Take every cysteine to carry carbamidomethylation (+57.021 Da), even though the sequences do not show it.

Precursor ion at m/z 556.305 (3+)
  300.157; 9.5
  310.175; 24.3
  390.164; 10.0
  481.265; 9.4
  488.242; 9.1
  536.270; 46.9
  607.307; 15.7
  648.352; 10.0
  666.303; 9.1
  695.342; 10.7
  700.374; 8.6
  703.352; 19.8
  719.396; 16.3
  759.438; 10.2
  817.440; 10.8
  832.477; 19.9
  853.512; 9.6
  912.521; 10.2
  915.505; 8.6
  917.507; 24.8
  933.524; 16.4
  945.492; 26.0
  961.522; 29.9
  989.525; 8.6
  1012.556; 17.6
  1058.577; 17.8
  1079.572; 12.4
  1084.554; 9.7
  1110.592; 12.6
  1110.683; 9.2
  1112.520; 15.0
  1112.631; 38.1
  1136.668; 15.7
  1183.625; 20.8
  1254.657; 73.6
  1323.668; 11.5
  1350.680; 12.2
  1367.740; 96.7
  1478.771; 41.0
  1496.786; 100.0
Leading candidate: GIELAVRPHSAPEYK (0.99)
Modified residues: none
Molecular formula: C75H119N21O22
Calculated mass: 1665.8839 Da
Matched intensity: 51%
Bond coverage: 8 of 14
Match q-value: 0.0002
Protein match: Zinc phosphodiesterase ELAC protein 2 (Elac2, Q80Y81)
Assignments:
  300.157; 9.5 [b3]
  310.175; 24.3 [y2]
  390.164; 10.0 [PEY internal]
  481.265; 9.4 [none]
  488.242; 9.1 [none]
  536.270; 46.9 [y4]
  607.307; 15.7 [y5]
  648.352; 10.0 [none]
  666.303; 9.1 [none]
  695.342; 10.7 [none]
  700.374; 8.6 [none]
  703.352; 19.8 [none]
  719.396; 16.3 [none]
  759.438; 10.2 [none]
  817.440; 10.8 [none]
  832.477; 19.9 [none]
  853.512; 9.6 [none]
  912.521; 10.2 [none]
  915.505; 8.6 [none]
  917.507; 24.8 [none]
  933.524; 16.4 [none]
  945.492; 26.0 [none]
  961.522; 29.9 [none]
  989.525; 8.6 [none]
  1012.556; 17.6 [none]
  1058.577; 17.8 [none]
  1079.572; 12.4 [none]
  1084.554; 9.7 [y9]
  1110.592; 12.6 [none]
  1110.683; 9.2 [none]
  1112.520; 15.0 [none]
  1112.631; 38.1 [none]
  1136.668; 15.7 [none]
  1183.625; 20.8 [y10]
  1254.657; 73.6 [y11]
  1323.668; 11.5 [none]
  1350.680; 12.2 [none]
  1367.740; 96.7 [y12]
  1478.771; 41.0 [y13-H2O]
  1496.786; 100.0 [y13]

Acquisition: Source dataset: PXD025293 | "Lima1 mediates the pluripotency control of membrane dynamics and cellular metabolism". The sample material stems from Mus musculus. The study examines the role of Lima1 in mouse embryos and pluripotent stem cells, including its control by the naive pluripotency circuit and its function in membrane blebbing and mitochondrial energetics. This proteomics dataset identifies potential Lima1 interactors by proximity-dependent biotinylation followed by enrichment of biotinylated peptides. Proximity-biotinylated lysates (1 mg) digested with LysC/trypsin; biotinylated peptides enriched with anti-biotin antibody beads; C18 Stage tips; nanoElute C18 90 min gradient; timsTOF Pro positive mode PASEF. Recorded for this sample: treatment: proximity-dependent biotinylation of Lima1 interactors; extract: anti-biotin antibody enrichment of biotinylated peptides. Protease used: trypsin. MS/MS acquired on timsTOF Pro. Fragments with a clear isotope pattern were recalculated as singly charged ions.